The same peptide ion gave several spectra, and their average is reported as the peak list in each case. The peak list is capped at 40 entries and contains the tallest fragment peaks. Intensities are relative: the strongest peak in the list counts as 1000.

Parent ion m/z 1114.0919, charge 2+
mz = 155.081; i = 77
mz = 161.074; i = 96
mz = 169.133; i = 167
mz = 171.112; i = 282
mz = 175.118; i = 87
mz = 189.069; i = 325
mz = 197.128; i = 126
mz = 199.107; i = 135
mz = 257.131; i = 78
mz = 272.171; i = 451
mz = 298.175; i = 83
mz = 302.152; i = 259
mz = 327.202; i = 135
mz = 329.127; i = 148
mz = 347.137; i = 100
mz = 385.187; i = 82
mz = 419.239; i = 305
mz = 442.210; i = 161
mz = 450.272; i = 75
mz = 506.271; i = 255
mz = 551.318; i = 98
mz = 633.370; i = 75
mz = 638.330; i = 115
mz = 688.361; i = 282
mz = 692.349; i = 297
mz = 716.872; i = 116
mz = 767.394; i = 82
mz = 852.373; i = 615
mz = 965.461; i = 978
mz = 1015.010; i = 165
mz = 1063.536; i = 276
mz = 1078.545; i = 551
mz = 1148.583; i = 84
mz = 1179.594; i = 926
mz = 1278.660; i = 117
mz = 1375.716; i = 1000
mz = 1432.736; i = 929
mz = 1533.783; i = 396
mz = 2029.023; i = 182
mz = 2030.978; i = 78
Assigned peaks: y11 (1375.716), y7 (965.461), y12 (1432.736), y9 (1179.594), y6 (852.373), y8 (1078.545), y2 (272.171), y13 (1533.783), internal-GM (189.069), y3 (419.239), y5 (692.349), y11^2 (688.361), internal-GML (302.152), y4 (506.271), a2 (169.133), b2 (197.128), y10 (1278.660), y12^2 (716.872), internal-GM-28 (161.074), y1 (175.118), internal-PVT (298.175), y13^2 (767.394), internal-K(+68.03)GM (385.187), internal-GP (155.081), b4 (450.272)
Putative peptide: PVK(+68.03)GMLTGPVTILC(+57.02)WSFPR, near certain
Mods: crotonylation on K3 and carbamidomethylation on C14
Share of listed intensity explained: 80%
Cleavages seen: 15 of 18
Organism: Escherichia coli
Stretches of unproven order: P1-V2, K3-G4, M5-L6

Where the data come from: The specimen is from Escherichia coli. The experiment used HCD for fragmentation.